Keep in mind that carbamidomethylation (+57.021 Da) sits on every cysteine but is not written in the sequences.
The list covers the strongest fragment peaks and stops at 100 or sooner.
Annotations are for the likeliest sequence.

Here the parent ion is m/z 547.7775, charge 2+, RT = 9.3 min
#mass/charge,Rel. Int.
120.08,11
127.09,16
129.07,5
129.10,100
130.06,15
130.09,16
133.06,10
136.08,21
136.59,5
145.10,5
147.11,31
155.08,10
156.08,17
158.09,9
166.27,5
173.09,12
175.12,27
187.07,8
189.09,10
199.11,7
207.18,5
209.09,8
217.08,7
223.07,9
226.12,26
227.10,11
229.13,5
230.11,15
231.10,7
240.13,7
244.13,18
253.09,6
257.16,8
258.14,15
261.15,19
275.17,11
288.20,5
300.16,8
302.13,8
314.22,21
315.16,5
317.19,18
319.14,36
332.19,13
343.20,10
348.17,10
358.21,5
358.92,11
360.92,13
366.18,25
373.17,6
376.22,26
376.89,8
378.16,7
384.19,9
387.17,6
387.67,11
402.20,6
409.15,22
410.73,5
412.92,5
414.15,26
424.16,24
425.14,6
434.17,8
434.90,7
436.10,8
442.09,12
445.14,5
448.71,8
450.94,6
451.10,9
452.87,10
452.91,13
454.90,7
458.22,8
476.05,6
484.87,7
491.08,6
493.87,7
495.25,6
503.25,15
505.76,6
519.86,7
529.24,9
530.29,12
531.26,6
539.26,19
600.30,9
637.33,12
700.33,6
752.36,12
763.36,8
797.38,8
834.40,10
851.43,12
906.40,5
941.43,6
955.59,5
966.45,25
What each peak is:
ion	m/z
y1	147.11
y2	261.15
y3	332.19
y4	495.25
y6	637.33
y7	752.36
y8	851.43
y9	966.45
b2	244.13
b3	343.20
b4	458.22
b6	600.30
b7	763.36
b8	834.40
y1-H2O	129.10
y1-NH3	130.09
y3-NH3	315.16
b2-H2O	226.12
b2-NH3	227.10
parent-NH3(2+)	539.26
Imm-Y	136.08
Likeliest peptide: KDVDAAYANK
Match confidence: high, 99%
Not ruled out: -
Mods: none; Molecular formula: C47H75N13O17; Monoisotopic mass: 1093.5404 Da; Precursor error: +0.1 ppm; Share of listed intensity explained: 33%; Cleavages seen: 8 of 9; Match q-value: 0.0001; Protein match: Keratin, type II cytoskeletal 71 (Krt71, Q9R0H5); Species: Mus musculus; Neutral mass: 1093.540 Da

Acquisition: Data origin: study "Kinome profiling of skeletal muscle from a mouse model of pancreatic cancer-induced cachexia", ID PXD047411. The sample material stems from Mus musculus. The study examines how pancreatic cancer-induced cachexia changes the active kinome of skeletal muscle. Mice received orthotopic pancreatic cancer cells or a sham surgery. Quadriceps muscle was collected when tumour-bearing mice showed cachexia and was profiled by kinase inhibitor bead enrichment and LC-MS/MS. Sample conditions: strain: C57BL/6J; material: quadriceps muscle; extract: multiplexed kinase inhibitor bead enrichment. The peptides come from proteins digested with trypsin. These are HCD spectra acquired on Q Exactive HF.